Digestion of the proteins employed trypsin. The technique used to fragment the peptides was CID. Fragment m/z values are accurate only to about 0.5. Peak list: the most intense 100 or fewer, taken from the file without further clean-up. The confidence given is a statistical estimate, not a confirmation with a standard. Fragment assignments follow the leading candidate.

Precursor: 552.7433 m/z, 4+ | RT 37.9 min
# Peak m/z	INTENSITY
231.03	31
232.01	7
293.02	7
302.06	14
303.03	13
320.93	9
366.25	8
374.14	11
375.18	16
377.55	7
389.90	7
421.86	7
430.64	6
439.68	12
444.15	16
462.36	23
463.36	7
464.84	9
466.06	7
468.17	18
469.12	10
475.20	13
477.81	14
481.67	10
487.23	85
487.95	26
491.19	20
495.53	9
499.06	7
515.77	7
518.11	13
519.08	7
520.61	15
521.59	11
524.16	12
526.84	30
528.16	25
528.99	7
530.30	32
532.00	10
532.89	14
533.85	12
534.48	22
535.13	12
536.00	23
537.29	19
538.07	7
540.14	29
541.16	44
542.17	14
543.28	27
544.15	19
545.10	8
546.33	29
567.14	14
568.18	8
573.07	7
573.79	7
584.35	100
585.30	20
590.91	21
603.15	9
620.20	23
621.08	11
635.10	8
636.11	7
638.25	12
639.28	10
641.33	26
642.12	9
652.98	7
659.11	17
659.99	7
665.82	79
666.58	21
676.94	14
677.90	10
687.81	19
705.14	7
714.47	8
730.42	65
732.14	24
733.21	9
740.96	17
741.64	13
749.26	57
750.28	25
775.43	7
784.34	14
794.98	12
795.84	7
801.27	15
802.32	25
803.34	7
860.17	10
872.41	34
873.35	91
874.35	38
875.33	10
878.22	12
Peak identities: y_4 = 491.19, y_5 +E = 620.20, y_6 +E = 749.26, y_7 +E = 878.22, y_12 2+ = 784.34, b_4 = 528.16, b_9 2+ = 584.35, b_10 2+ +Y = 665.82, b_11 2+ +E = 730.42, b_11 3+ = 487.23, b_12 2+ +E = 794.98, b_12 3+ = 530.30, b_4 isotope = 528.99, y_5 isotope = 621.08, y_6 isotope = 750.28
Rank 1: HDC[Carbamidomethyl]DLLREQYEEEQESK (very high)
Modifications: carbamidomethylation on C3 | Calculated mass: 2206.9437 Da | Precursor error: +0.2 ppm | Matched intensity: 31% | Bond coverage: 7 of 16 | Precursor neutral mass: 2206.944 Da